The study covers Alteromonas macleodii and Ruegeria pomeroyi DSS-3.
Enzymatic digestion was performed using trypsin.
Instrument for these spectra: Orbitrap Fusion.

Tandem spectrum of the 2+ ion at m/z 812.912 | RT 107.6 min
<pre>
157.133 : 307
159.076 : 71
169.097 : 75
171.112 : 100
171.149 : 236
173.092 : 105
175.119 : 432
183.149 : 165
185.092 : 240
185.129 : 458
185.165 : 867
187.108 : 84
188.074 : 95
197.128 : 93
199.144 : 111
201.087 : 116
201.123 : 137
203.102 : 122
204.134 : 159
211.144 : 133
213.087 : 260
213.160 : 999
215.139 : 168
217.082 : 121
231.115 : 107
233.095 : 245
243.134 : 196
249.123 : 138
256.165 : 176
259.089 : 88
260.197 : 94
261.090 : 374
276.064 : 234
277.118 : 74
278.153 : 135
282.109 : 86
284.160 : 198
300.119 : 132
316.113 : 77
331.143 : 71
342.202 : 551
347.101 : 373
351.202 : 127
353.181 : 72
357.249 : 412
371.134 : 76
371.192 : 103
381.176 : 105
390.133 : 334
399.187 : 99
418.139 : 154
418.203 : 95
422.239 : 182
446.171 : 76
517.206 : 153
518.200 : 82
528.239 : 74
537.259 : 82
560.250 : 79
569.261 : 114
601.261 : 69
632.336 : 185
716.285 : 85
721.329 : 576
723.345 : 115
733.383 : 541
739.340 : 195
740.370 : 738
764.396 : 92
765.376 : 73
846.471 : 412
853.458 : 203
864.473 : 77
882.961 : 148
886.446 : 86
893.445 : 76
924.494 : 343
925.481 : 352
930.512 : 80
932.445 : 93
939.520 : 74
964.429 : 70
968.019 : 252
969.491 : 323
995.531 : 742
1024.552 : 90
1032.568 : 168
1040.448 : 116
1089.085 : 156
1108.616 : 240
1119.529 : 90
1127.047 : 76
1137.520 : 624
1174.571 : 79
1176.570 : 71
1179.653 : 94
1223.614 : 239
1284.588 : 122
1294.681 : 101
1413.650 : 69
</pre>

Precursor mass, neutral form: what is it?
The value is 1623.809 Da, the product of (m/z − 1.00728) and 2.

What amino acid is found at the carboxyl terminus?
R = arginine.

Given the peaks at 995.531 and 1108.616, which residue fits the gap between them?
Subtraction gives 113.085, which matches the residue mass of leucine or isoleucine (L/I) (113.084).

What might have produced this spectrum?
AVC(cam)DAIAAIPFGYTR
Probability: 0.99
Also possible: none

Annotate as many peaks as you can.
171.112 (b2+); 175.119 (y1+); 331.143 (b3+); 446.171 (b4+); 517.206 (b5+); 723.345 (y6-NH3+); 740.370 (y6+); 853.458 (y7+); 924.494 (y8+); 995.531 (y9+); 1108.616 (y10+); 1179.653 (y11+); 1294.681 (y12+)

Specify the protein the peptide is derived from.
Methylated-DNA--protein-cysteine methyltransferase (ogt, Q5LNR9, Ruegeria pomeroyi), residues 70 to 84.

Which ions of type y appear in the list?
y1, y6, y7, y8, y9, y10, y11 and y12.

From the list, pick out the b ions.
b2, b3, b4 and b5.